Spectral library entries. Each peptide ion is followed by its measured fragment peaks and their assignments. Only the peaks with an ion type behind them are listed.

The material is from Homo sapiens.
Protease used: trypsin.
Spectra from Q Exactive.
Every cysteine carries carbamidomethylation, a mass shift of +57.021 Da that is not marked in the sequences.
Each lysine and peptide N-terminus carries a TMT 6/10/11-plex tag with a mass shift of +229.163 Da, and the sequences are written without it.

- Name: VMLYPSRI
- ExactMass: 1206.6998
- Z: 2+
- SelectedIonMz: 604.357
Product m/z	I	assignment
230.170	100	tag ion
573.363	71	b3
460.279	65	b2
736.426	37	b4
329.239	36	b1
136.076	30	imm Y
301.244	26	a1
455.262	23	y4-NH3
545.368	14	a3
708.431	13	a4
879.477	13	y7
635.352	12	y5
271.177	12	y2-NH3
472.288	11	y4
185.092	10	int PS
217.137	8	int ML-CO
157.098	7	int PS-CO
618.325	7	y5-NH3
112.087	6	imm R-NH3
432.284	5	a2
748.435	5	y6
538.810	5	b7^2
358.208	5	y3-NH3
245.132	4	int ML
104.052	4	imm M
341.192	4	int PSR
//
Probability: 0.99

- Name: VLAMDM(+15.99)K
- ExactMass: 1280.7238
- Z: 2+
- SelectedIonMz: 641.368
Product m/z	I	assignment
230.170	100	tag ion
329.239	28	b1
301.244	24	a1
376.276	17	y1
513.361	14	b3
459.314	11	y2-CH4SO
759.427	10	b5
442.323	10	b2
705.381	5	y4-CH4SO
889.507	4	y6-CH4SO
574.341	4	y3-CH4SO
644.400	3	b4
776.421	3	y5-CH4SO
358.265	2	y1-H2O
609.371	2	p-CH4SO^2
//
Probability: 0.99

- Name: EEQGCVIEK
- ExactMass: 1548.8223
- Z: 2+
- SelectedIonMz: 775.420
Product m/z	I	assignment
230.170	100	tag ion
376.276	51	y1
833.366	39	b5
932.435	31	b6
359.212	27	b1
488.255	26	b2
805.369	24	a5
618.403	24	y3
1045.519	20	b7
331.218	19	a1
505.319	19	y2
1174.571	16	b8
460.260	14	a2
904.442	14	a6
616.312	11	b3
717.466	9	y4
934.520	9	y6
588.319	9	a3
1191.620	8	y8
102.055	3	imm E
//
Probability: 0.99

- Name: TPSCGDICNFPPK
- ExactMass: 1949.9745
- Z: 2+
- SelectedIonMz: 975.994
Product m/z	I	assignment
230.170	100	tag ion
376.276	50	y1
570.382	42	y3
847.384	35	b6
331.218	30	b1
473.329	29	y2
303.223	24	a1
517.171	18	int PSCGD
960.471	9	b7
333.086	9	int CGD
1234.547	8	b9
262.118	7	int NF
234.124	5	int NF-CO
420.118	5	int SCGD
275.081	4	int CN
630.258	4	int PSCGDI
932.472	3	a7
446.170	3	int CGDI
732.357	3	b5
717.454	3	y4
991.520	3	y6
1206.553	3	a9
1120.505	3	b8
515.305	3	b3
//
Probability: 0.99